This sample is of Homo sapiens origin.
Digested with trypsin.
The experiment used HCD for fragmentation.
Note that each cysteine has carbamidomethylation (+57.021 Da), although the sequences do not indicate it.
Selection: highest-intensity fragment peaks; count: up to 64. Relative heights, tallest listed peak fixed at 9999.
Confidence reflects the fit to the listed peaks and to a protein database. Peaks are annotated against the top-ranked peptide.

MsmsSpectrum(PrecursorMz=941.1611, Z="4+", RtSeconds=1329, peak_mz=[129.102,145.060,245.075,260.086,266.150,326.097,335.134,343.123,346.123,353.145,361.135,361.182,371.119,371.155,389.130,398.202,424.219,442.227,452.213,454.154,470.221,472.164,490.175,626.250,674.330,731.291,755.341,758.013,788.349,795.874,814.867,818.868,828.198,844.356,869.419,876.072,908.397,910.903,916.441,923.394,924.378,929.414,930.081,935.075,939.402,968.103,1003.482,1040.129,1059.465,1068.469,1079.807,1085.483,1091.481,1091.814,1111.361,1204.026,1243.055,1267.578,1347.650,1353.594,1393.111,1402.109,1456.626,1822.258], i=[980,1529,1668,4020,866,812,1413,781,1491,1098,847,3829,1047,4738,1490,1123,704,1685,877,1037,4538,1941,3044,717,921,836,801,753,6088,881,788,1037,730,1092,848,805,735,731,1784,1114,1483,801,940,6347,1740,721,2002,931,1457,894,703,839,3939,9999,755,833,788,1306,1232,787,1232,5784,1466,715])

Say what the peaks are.
361.18 = y3, 788.35 = y8, 916.44 = y9, 1003.48 = y10, 1347.65 = y13, 674.33 = y13^2, 795.87 = y15^2, 910.90 = y17^2, 939.40 = y18^2, 1267.58 = y24^2, 1353.59 = y26^2, 1402.11 = y27^2, 935.08 = y27^3, 968.10 = y28^3, 1040.13 = y30^3, 1091.48 = y32^3, 145.06 = b2, 260.09 = b3, 389.13 = b4, 490.18 = b5, 731.29 = b8, 1059.47 = y20-NH3^2, 1393.11 = y27-H2O^2, 371.12 = b4-H2O, 472.16 = b5-H2O, 626.25 = b7-H2O, 361.14 = a4, 245.08 = int(DE), 346.12 = int(DET), 371.16 = int(PGSE), 398.20 = int(PGDK), 470.22 = int(PGSEV), 1091.81 = y32^3 isotope

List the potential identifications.
1) SGDETPGSEVPGDKAAEEQGDDQDSEKSKPAGSDGER | 0.99

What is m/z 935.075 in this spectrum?
The ion y27^3 gives the peak at m/z 935.075; it corresponds to the last 27 residues (PGDKAAEEQGDDQDSEKSKPAGSDGER), charge 3+.

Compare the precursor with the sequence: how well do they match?
The deviation from the calculated m/z of 941.1587 is +2.6 ppm.